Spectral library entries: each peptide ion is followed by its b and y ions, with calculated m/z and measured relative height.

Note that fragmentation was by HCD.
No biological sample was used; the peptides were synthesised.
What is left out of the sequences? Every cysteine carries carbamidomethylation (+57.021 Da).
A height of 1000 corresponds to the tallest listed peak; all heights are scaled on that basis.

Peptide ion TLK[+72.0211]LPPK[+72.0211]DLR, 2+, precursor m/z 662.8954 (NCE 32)
175.119 ... 294 "y_1"
215.139 ... 105 "b_2"
288.203 ... 246 "y_2"
399.229 ... 265 "y_6++"
403.230 ... 25 "y_3"
415.255 ... 440 "b_3"
519.297 ... 8 "b_8++"
528.339 ... 67 "b_4"
555.830 ... 26 "y_8++"
603.346 ... 35 "y_4"
700.399 ... 85 "y_5"
797.452 ... 1000 "y_6"
910.536 ... 320 "y_7"
1037.588 ... 27 "b_8"
1110.652 ... 92 "y_8"

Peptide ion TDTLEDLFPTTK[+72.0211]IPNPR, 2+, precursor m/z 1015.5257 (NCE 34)
175.119 ... 37 "y_1"
217.082 ... 56 "b_2"
272.172 ... 45 "y_2"
318.130 ... 77 "b_3"
386.215 ... 9 "y_3"
431.214 ... 21 "b_4"
483.267 ... 213 "y_4"
548.311 ... 8 "y_9++"
560.256 ... 17 "b_5"
596.352 ... 52 "y_5"
675.283 ... 53 "b_6"
788.367 ... 32 "b_7"
796.468 ... 42 "y_6"
897.515 ... 29 "y_7"
935.436 ... 11 "b_8"
998.563 ... 33 "y_8"
1095.616 ... 1000 "y_9"
1242.684 ... 309 "y_10"
1355.768 ... 73 "y_11"
1470.795 ... 87 "y_12"
1599.838 ... 57 "y_13"

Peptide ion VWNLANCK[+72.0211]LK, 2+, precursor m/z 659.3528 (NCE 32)
147.113 ... 293 "y_1"
260.197 ... 118 "y_2"
286.155 ... 1000 "b_2"
400.198 ... 587 "b_3"
460.313 ... 143 "y_3"
513.282 ... 54 "b_4"
516.779 ... 28 "y_8++"
584.319 ... 25 "b_5"
698.362 ... 6 "b_6"
805.424 ... 16 "y_6"
858.393 ... 26 "b_7"
918.508 ... 29 "y_7"
1032.551 ... 48 "y_8"
1058.509 ... 5 "b_8"
1171.593 ... 5 "b_9"

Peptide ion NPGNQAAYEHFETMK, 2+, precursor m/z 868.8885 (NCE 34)
147.113 ... 266 "y_1"
212.103 ... 420 "b_2"
269.124 ... 480 "b_3"
278.153 ... 258 "y_2"
379.201 ... 397 "y_3"
383.167 ... 188 "b_4"
508.244 ... 273 "y_4"
655.312 ... 364 "y_5"
792.371 ... 644 "y_6"
811.867 ... 478 "y_14++"
921.413 ... 277 "y_7"
1084.477 ... 467 "y_8"
1155.514 ... 1000 "y_9"
1226.551 ... 704 "y_10"
1354.610 ... 112 "y_11"
1468.653 ... 222 "y_12"
1525.674 ... 195 "y_13"

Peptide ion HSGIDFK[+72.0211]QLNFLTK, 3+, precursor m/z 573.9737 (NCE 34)
147.113 ... 636 "y_1"
225.098 ... 507 "b_2"
248.160 ... 742 "y_2"
282.120 ... 162 "b_3"
361.245 ... 333 "y_3"
395.204 ... 396 "b_4"
508.313 ... 316 "y_4"
510.231 ... 1000 "b_5"
622.356 ... 670 "y_5"
657.299 ... 779 "b_6"
735.440 ... 907 "y_6"
857.415 ... 359 "b_7"
863.499 ... 945 "y_7"
985.474 ... 257 "b_8"
1063.615 ... 104 "y_8"
1098.558 ... 66 "b_9"

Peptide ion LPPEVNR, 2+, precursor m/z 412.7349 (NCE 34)
175.119 ... 85 "y_1"
211.144 ... 51 "b_2"
289.162 ... 13 "y_2"
307.666 ... 202 "y_5++"
356.193 ... 285 "y_6++"
388.230 ... 105 "y_3"
517.273 ... 88 "y_4"
614.326 ... 1000 "y_5"
711.378 ... 59 "y_6"